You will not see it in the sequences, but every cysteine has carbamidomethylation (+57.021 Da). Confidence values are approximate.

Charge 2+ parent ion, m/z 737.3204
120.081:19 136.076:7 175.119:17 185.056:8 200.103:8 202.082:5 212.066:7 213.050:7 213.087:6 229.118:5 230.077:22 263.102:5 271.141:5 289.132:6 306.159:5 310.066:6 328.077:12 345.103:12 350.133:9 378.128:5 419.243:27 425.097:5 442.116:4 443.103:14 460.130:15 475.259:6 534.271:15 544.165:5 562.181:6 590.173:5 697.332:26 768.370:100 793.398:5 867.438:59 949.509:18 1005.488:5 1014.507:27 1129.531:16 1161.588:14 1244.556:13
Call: DNDDFVAYDIMR, probability 99%
Mass error: +1.4 ppm; Share of listed intensity explained: 83%; Bond coverage: 10 of 11; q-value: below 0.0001; From protein: UDP-N-acetylmuramate--L-alanine ligase (murC, Q8DSP4); Location: 236-247; Precursor neutral mass: 1472.626 Da; Order taken from the database: D1-N2
Fragment matches: y1 at 175.12; y2 at 306.16; y3 at 419.24; y4 at 534.27; y5 at 697.33; y6 at 768.37; y7 at 867.44; y8 at 1014.51; y9 at 1129.53; y10 at 1244.56; b2 at 230.08; b3 at 345.10; b4 at 460.13; y2-17 at 289.13; b2-18 at 212.07; b2-17 at 213.05; b3-17 at 328.08; b4-18 at 442.12; b4-17 at 443.10; b5-17 at 590.17; a2 at 202.08; int(DI) at 229.12; int(DF) at 263.10; int(AYD) at 350.13; int(DDF) at 378.13; Imm-F at 120.08; Imm-Y at 136.08

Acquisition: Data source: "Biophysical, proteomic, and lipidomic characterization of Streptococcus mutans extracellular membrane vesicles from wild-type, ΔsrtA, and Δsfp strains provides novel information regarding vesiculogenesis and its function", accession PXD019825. The biological material was derived from Streptococcus mutans serotype C. Conditions of this sample: material: cytoplasmic membrane; medium: Terleckyj defined medium; genotype: sfp deletion. Digestion: trypsin. These spectra were measured on Q Exactive HF.